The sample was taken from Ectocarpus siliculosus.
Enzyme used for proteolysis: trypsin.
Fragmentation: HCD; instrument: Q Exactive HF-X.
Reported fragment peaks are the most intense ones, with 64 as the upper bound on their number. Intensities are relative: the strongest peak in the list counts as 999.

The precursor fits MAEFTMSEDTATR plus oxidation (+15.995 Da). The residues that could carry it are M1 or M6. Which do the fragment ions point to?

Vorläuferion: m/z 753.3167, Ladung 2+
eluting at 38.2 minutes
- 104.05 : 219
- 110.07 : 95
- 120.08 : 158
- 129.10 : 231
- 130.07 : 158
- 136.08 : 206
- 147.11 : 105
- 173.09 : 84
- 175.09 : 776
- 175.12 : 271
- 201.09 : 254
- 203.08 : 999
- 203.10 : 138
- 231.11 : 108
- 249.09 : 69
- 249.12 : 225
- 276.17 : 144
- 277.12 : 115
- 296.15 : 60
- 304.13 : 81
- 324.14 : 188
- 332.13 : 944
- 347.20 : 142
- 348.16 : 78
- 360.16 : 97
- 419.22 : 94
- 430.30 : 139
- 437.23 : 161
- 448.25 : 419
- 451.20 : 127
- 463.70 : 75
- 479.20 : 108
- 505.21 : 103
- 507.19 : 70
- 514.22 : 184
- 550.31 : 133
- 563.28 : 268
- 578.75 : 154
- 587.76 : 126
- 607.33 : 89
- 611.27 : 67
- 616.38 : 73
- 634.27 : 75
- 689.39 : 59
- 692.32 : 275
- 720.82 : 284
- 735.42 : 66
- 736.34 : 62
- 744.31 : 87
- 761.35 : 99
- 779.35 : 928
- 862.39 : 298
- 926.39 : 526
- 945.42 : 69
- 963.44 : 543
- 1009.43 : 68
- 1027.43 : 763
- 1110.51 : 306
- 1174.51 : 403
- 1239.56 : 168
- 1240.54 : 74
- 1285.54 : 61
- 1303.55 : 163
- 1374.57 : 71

Take b2 at 203.08, b3 at 332.13 and y9 at 1027.43: this evidence fits M6 and not M1. The modification is placed on M6, which gives MAEFTM[+15.9949]SEDTATR.

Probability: 99%
Ions assigned: 175.12 is y1; 276.17 is y2; 347.20 is y3; 448.25 is y4; 563.28 is y5; 692.32 is y6; 779.35 is y7; 926.39 is y8; 463.70 is y8²⁺; 1027.43 is y9; 514.22 is y9²⁺; 1174.51 is y10; 587.76 is y10²⁺; 1303.55 is y11; 1374.57 is y12; 203.08 is b2; 332.13 is b3; 479.20 is b4; 761.35 is y7-H2O; 862.39 is y8-CH4SO; 963.44 is y9-CH4SO; 1009.43 is y9-H2O; 505.21 is y9-H2O²⁺; 1110.51 is y10-CH4SO; 578.75 is y10-H2O²⁺; 1239.56 is y11-CH4SO; 1285.54 is y11-H2O; 175.09 is a2; 304.13 is a3; 451.20 is a4; 744.31 is parent-H2O²⁺; 173.09 is internal-TA; 201.09 is internal-AE; 231.11 is internal-FT-H2O; 249.09 is internal-TM[+15.9949]; 249.12 is internal-FT; 277.12 is internal-EF; 348.16 is internal-AEF; 104.05 is imm M; 120.08 is imm F